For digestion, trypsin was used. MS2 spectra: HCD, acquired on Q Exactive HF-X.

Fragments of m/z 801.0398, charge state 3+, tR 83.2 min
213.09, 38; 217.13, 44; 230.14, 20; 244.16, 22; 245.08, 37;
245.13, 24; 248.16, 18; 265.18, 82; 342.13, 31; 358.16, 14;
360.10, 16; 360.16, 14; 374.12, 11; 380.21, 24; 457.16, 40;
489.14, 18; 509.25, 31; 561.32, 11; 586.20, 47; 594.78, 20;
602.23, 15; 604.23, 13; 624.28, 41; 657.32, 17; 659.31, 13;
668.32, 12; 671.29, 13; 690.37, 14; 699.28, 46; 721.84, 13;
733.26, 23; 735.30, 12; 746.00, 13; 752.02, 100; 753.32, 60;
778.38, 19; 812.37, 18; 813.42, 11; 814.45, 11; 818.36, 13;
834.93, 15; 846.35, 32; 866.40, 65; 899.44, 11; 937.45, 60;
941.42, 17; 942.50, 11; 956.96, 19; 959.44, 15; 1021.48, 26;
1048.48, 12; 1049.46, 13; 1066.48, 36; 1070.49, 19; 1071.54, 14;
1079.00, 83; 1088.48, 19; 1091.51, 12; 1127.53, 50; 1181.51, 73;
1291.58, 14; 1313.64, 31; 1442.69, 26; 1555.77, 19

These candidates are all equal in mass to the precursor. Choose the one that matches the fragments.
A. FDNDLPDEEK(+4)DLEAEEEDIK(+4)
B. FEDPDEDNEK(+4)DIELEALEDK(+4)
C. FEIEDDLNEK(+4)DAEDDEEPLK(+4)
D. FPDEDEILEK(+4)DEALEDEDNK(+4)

D = FPDEDEILEK(+4)DEALEDEDNK(+4).

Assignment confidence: confident, 99%
Interpreted peaks: 265.18 -> y2, 380.21 -> y3, 509.25 -> y4, 624.28 -> y5, 753.32 -> y6, 866.40 -> y7, 937.45 -> y8, 1066.48 -> y9, 1181.51 -> y10, 1313.64 -> y11, 657.32 -> y11(2+), 1442.69 -> y12, 721.84 -> y12(2+), 1555.77 -> y13, 778.38 -> y13(2+), 834.93 -> y14(2+), 899.44 -> y15(2+), 956.96 -> y16(2+), 1021.48 -> y17(2+), 1079.00 -> y18(2+), 1127.53 -> y19(2+), 752.02 -> y19(3+), 245.13 -> b2, 360.16 -> b3, 604.23 -> b5, 733.26 -> b6, 846.35 -> b7, 959.44 -> b8, 1088.48 -> b9, 668.32 -> b11(2+), 248.16 -> y2-17, 735.30 -> y6-18, 1048.48 -> y9-18, 1049.46 -> y9-17, 1070.49 -> y18-17(2+), 941.42 -> b8-18, 659.31 -> b11-18(2+), 217.13 -> a2, 818.36 -> a7, 213.09 -> internal PD, 245.08 -> internal DE, 342.13 -> internal PDE, 358.16 -> internal DEI, 360.10 -> internal DED, 374.12 -> internal EDE, 457.16 -> internal PDED, 586.20 -> internal PDEDE, 699.28 -> internal PDEDEI